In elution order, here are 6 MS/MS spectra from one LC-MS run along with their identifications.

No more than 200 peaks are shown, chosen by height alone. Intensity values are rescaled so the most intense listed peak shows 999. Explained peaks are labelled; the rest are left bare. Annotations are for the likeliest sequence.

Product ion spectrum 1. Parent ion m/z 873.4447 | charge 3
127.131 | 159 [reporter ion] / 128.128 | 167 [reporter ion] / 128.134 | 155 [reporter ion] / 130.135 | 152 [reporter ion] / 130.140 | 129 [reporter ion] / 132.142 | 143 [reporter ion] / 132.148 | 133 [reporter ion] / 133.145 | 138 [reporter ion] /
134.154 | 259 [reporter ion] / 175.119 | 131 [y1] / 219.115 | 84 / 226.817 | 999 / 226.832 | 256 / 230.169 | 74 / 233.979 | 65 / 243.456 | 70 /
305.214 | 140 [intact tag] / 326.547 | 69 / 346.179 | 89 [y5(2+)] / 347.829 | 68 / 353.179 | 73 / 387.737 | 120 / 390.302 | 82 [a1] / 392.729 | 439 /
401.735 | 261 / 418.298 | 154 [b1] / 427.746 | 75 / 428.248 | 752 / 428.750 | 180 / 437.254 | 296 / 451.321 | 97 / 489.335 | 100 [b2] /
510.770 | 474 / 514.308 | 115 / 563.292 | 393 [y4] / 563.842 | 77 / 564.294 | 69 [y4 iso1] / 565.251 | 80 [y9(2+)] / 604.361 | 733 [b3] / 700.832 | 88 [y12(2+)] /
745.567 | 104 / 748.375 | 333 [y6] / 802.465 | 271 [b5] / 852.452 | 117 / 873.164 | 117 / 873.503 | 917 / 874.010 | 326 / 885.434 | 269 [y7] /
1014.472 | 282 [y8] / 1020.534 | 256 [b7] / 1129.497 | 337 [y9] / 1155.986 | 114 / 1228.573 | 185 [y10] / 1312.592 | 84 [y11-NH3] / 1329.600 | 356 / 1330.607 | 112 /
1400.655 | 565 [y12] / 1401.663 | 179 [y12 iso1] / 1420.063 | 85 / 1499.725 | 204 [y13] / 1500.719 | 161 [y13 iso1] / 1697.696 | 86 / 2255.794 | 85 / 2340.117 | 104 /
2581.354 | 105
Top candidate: [TMTpro]-LADPTAM[Oxidation]VVATVDEHGQPYQR
How sure: secure

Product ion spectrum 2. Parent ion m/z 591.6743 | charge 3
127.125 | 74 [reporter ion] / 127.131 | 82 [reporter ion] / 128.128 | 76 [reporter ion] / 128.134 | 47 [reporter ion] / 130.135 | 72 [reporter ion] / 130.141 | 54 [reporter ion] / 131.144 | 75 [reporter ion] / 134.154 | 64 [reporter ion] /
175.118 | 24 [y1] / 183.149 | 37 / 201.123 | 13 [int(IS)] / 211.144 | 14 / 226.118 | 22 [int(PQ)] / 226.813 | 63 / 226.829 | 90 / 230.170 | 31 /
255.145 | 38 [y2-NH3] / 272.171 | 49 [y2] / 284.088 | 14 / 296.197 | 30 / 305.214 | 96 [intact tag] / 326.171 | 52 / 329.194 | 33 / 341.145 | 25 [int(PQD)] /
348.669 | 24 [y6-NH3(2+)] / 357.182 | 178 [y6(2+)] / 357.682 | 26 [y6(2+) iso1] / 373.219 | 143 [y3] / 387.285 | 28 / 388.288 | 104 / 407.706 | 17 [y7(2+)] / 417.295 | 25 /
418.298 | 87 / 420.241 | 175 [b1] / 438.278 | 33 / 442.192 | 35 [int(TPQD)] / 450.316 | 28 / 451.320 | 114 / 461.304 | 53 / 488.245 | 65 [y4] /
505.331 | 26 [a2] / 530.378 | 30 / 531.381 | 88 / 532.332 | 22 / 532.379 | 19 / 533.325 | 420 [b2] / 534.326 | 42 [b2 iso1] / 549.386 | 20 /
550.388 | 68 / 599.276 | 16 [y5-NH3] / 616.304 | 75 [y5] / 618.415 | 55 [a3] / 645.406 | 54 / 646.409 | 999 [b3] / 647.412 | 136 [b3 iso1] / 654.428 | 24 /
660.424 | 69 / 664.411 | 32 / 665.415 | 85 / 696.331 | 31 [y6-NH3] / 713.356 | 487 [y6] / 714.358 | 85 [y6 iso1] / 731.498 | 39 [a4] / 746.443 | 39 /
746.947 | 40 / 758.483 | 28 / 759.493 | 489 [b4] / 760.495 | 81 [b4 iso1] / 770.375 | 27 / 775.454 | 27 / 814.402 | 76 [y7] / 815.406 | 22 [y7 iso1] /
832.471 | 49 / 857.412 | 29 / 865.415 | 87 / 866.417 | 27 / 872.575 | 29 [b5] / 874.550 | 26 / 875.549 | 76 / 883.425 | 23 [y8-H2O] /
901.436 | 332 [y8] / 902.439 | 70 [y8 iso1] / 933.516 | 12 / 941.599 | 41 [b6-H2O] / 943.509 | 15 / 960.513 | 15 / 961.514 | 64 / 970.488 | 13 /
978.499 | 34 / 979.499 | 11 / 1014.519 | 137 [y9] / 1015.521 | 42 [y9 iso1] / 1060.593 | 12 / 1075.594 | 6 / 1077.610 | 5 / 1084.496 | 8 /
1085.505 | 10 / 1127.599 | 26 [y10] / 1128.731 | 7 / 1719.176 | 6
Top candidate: [TMTpro]-DILIISTPQDTPR
How sure: secure

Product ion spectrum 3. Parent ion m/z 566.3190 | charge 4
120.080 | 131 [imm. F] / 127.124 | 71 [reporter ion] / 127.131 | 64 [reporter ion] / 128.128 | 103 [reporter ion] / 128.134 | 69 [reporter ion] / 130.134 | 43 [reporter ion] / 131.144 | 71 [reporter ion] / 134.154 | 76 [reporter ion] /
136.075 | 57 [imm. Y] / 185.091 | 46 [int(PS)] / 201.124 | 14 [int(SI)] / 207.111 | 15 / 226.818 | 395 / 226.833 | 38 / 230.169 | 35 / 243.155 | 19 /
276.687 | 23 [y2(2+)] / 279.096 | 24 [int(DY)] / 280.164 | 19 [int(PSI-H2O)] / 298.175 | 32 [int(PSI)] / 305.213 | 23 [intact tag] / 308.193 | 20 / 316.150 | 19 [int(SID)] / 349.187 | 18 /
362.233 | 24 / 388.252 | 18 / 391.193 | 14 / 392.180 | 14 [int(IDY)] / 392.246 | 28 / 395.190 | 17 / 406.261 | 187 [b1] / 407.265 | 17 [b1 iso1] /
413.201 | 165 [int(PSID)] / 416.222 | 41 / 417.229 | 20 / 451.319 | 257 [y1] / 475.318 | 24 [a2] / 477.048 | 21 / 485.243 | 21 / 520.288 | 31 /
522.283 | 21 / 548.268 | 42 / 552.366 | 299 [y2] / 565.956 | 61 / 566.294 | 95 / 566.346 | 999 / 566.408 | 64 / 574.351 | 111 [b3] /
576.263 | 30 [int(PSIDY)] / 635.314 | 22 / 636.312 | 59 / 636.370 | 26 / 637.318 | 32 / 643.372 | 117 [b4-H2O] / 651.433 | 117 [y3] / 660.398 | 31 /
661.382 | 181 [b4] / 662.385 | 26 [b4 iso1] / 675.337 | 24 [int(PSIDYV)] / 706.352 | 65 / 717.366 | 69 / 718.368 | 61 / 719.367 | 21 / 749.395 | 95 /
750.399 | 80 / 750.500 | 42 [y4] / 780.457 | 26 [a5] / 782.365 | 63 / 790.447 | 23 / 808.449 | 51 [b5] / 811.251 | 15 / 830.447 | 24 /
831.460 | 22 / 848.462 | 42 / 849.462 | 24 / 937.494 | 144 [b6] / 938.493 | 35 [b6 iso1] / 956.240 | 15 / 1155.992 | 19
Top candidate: [TMTpro]-TPASFEPSIDYVVTK[TMTpro]
How sure: secure

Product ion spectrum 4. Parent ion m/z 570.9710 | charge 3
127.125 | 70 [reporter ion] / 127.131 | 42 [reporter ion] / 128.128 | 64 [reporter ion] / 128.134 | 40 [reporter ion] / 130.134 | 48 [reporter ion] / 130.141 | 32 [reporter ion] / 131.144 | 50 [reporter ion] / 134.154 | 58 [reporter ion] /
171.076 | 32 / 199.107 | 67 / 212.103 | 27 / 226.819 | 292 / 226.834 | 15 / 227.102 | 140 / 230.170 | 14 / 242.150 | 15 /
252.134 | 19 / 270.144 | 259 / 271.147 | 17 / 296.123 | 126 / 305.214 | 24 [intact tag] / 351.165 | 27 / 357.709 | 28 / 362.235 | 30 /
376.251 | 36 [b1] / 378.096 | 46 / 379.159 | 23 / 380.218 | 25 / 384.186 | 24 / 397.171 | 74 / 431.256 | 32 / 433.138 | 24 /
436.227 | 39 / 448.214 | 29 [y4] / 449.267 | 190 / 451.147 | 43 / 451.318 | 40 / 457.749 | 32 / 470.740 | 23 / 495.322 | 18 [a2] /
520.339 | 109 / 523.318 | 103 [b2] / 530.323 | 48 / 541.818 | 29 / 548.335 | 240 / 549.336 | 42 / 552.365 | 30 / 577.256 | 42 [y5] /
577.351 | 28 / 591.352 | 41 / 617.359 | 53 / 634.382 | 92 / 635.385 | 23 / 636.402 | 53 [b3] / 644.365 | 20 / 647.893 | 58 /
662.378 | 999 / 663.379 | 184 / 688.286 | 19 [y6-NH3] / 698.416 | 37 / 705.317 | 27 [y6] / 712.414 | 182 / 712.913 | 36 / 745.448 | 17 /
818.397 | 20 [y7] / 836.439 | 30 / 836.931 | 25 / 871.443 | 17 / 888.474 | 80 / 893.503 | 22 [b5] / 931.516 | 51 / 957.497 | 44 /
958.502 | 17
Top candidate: [TMTpro]-AFLQELQEASDR
How sure: probable

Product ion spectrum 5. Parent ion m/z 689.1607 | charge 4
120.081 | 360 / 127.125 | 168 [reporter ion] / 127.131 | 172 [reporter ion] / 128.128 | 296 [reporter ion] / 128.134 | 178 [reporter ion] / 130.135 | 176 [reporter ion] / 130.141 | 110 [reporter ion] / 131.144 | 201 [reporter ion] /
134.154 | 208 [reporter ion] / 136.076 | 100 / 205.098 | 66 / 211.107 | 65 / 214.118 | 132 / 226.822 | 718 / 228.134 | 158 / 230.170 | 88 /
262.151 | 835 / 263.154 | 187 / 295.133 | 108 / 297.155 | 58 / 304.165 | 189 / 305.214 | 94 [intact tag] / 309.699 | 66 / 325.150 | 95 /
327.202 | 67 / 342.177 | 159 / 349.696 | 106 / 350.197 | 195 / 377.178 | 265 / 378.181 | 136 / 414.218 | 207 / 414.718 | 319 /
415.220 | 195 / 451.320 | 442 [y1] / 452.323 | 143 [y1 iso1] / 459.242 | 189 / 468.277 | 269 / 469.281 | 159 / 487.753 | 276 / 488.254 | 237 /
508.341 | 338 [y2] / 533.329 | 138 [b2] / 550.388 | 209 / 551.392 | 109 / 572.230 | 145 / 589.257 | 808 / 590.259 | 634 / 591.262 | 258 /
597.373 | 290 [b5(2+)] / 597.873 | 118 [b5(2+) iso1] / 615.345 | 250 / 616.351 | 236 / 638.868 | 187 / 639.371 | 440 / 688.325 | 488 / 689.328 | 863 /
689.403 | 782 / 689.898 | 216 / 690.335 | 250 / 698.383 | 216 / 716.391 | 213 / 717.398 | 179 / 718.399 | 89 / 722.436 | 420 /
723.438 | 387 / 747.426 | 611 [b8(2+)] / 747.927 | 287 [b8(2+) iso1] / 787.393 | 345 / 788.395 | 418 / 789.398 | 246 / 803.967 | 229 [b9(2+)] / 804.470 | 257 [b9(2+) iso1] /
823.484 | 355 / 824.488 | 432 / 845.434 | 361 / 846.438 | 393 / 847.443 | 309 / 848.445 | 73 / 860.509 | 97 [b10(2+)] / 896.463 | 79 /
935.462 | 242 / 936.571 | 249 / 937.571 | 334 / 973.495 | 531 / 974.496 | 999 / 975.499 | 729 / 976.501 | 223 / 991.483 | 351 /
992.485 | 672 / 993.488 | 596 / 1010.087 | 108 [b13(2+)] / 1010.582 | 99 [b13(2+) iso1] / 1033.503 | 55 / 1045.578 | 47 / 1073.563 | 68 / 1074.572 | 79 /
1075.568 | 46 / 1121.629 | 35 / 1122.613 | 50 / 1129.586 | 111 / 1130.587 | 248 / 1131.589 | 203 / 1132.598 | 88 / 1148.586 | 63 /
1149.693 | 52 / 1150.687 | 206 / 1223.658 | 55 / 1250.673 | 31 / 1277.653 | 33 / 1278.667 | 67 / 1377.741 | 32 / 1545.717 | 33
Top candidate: [TMTpro]-IDDLK[TMTpro]GQDIIALDVQGK[TMTpro]
How sure: probable
Apparently also in the isolation window: [TMTpro]-YFTEAGVGFVVPDDSR (3+), giving 262.151 y2 | 377.178 y3 | 589.257 y5 | 615.345 b2 | 688.325 y6 | 716.391 b3 | 787.393 y7 | 845.434 b4 | 973.495 b6 | 991.483 y9 | 1129.586 b8

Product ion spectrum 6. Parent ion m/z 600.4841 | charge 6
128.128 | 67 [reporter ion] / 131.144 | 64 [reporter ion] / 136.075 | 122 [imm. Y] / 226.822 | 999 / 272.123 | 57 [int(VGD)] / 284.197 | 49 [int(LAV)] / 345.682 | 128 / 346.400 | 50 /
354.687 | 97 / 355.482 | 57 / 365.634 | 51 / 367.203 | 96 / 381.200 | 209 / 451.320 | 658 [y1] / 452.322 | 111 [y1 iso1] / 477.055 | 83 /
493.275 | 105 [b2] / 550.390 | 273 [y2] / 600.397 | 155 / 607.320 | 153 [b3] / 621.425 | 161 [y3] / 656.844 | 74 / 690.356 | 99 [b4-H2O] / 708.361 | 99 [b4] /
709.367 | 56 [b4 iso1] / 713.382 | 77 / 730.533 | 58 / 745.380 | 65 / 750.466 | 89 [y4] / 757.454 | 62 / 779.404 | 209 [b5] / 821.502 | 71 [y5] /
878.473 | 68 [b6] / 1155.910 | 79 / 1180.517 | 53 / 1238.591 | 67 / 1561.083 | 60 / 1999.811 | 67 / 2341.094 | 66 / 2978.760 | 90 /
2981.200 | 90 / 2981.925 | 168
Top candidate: [TMTpro]-GMNTAVGDEGGYAPNLGSNAEALAVIAEAVK[TMTpro]
How sure: probable

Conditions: Protein cleavage by trypsin. The mass spectrometer used for acquisition was Orbitrap Fusion Lumos.